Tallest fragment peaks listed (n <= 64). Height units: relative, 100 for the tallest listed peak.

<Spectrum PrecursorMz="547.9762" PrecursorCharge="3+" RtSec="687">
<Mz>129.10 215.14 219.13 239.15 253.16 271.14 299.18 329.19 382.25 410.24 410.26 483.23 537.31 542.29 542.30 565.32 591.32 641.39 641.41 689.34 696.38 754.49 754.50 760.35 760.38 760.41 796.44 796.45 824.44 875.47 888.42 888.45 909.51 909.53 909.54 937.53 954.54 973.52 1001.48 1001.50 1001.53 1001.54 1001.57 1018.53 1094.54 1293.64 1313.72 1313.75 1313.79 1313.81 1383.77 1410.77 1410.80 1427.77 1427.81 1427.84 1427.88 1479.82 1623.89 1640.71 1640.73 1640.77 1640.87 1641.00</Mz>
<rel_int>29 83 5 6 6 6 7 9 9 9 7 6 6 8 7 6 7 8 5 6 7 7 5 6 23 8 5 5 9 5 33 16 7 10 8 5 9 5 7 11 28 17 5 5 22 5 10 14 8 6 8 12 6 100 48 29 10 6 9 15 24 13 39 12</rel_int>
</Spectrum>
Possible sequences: {"IRQM(+15.99)SGAQIKIANPV": "99%"}
Modified residues: oxidation on M4
Elemental formula: C70H124N22O21S
Calculated mass: 1640.9032 Da
Precursor mass error: +2.2 ppm
Observed mass: 1640.907 Da
Annotated peaks: 215.14 [y2+ +PV]; 329.19 [y3+ +N]; 641.41 [y6+ +KIA]; 754.49 [y7+ +I]; 689.34 [b6+]; 760.38 [b7+ +A]; 888.45 [b8+ +Q]; 1001.53 [b9+ +I]; 565.32 [b10++ +K]; 1313.75 [b12+ +IA]; 1427.77 [b13+ +N]; 253.16 [b2-NH3+]; 824.44 [b8-CH4SO+]; 1410.77 [b13-NH3+]; 973.52 [a9+]; 542.30 [p-NH3+++]

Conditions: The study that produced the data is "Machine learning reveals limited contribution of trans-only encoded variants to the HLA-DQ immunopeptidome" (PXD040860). The sample was obtained from Homo sapiens. Recorded for this sample: run type: fraction series; strain: IHW09090; material: HLA-homozygous B lymphoblastoid cells; medium: RPMI with 15% fetal bovine serum and sodium pyruvate; extract: HLA-DQ-bound peptides (SPVL3 antibody affinity eluate); fraction: RP-HPLC fraction 20. Which protease was used? None; the peptides were measured undigested. The experiment used TripleTOF 5600 as its mass spectrometer.